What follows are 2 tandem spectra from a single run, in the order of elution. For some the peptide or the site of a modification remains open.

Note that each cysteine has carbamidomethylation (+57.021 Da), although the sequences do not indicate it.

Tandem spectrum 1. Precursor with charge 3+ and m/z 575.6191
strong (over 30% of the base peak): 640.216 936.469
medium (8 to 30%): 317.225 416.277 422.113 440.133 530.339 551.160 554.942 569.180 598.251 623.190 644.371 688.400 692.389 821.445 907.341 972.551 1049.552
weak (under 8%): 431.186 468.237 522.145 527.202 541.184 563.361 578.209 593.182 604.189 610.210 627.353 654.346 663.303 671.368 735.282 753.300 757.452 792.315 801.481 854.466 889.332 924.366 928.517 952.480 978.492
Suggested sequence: QSAEEAIGNLNGTVIGK plus an aluminium ion in place of three protons (+23.958 Da), site not determined
Confidence: toss-up, 40%
Close rivals: something unlisted [toss-up, 60%]
Observed mass: 1723.835 Da
Peak labels: 440.13 is b(4), 541.18 is a(5), 569.18 is b(5), 623.19 is b(6)-NH3, 640.22 is b(6), 671.37 is y(7)-NH3, 688.40 is y(7), 735.28 is b(7)-H2O, 753.30 is b(7), 792.32 is b(8)-H2O, 801.48 is y(8), 907.34 is b(9)-NH3, 924.37 is b(9), 972.55 is y(10)

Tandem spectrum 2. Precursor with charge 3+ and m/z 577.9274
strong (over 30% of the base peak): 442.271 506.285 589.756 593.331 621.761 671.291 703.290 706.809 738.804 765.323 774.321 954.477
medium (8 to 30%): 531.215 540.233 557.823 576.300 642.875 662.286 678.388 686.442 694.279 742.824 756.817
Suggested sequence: ALAAYYFGSEEAM[Oxidation]IR with an aluminium ion in place of three protons (+23.958 Da); the site is not settled
Confidence: toss-up, 40%
Close rivals: something unlisted [toss-up, 60%]
Observed mass: 1730.760 Da
Peak labels: 506.29 is y(4), 531.22 is y(9)-H2O 2+, 540.23 is y(9) 2+, 589.76 is y(10)-CH4SO 2+, 621.76 is y(10) 2+, 671.29 is y(11)-CH4SO 2+, 694.28 is y(11)-H2O 2+, 703.29 is y(11) 2+, 706.81 is y(12)-CH4SO 2+, 738.80 is y(12) 2+, 765.32 is y(13)-H2O 2+, 774.32 is y(13) 2+

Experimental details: The sample was taken from Arabidopsis thaliana. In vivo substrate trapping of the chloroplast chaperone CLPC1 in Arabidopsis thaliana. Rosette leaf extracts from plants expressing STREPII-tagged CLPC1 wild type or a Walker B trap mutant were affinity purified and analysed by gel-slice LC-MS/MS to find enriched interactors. Experimental condition: material: rosette leaf, StrepTactin affinity eluate. Cleaved with trypsin. Instrument used: Q Exactive.